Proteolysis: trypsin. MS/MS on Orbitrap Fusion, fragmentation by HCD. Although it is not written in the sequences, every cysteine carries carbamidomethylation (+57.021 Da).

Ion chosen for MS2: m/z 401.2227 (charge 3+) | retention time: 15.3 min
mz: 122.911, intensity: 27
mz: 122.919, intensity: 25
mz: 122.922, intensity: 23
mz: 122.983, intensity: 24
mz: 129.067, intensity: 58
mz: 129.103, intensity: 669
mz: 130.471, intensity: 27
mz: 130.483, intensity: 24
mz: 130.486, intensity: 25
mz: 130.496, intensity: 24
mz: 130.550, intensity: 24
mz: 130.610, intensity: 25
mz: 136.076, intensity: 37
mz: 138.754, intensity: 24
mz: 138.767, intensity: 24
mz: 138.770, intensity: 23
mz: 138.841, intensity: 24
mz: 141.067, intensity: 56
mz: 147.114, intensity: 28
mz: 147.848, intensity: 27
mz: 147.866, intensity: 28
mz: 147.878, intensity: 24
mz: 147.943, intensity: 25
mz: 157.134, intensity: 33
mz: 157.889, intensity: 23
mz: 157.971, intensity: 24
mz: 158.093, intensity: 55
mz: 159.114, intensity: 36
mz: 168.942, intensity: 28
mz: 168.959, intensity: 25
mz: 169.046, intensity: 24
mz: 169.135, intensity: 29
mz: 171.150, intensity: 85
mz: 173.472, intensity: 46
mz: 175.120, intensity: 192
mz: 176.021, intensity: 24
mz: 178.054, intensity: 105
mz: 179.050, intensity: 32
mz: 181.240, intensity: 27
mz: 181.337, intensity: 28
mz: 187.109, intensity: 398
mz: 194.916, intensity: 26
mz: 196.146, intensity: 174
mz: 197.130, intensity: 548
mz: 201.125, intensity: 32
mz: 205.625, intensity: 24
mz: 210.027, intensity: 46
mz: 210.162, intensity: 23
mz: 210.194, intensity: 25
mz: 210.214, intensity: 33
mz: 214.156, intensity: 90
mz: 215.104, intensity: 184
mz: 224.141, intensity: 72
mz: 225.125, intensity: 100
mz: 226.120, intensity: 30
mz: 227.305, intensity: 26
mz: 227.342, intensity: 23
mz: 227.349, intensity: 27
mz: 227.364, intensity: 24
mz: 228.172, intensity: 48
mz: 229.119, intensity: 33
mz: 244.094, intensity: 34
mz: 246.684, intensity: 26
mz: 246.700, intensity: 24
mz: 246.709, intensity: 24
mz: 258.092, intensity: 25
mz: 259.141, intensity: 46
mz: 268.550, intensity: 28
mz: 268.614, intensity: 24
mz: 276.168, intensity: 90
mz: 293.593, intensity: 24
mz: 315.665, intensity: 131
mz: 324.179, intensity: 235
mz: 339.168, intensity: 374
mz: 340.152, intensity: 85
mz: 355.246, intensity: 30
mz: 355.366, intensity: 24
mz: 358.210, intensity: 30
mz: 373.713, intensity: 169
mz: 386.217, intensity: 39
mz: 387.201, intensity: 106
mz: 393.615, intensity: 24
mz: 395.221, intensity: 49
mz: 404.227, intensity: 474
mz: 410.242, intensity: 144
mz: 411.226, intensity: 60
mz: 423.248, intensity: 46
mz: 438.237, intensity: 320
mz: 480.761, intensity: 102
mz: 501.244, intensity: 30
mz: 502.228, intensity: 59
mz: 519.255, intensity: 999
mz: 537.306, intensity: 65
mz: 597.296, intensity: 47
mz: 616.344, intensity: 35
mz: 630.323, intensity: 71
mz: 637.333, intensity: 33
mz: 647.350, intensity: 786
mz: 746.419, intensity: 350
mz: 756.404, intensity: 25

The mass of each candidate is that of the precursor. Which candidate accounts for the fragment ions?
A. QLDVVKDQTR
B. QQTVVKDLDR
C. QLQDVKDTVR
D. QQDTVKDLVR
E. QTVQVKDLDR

QLDVVKDQTR (A).

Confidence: 99%
Labelled peaks:
- 158.093: y1-NH3
- 175.120: y1
- 187.109: internal DV-CO
- 201.125: internal LD-CO
- 214.156: a2
- 215.104: internal DV
- 224.141: b2-H2O
- 225.125: b2-NH3
- 228.172: internal VK
- 229.119: internal LD
- 244.094: internal DQ
- 259.141: y2-NH3
- 276.168: y2
- 315.665: y5-NH3(2+)
- 324.179: y5(2+)
- 339.168: b3-H2O
- 340.152: b3-NH3
- 373.713: y6(2+)
- 386.217: y3-H2O
- 387.201: y3-NH3
- 395.221: p-H2O(3+)
- 404.227: y3
- 423.248: y7(2+)
- 438.237: b4-H2O
- 480.761: y8(2+)
- 501.244: y4-H2O
- 502.228: y4-NH3
- 519.255: y4
- 537.306: y9(2+)
- 630.323: y5-NH3
- 647.350: y5
- 746.419: y6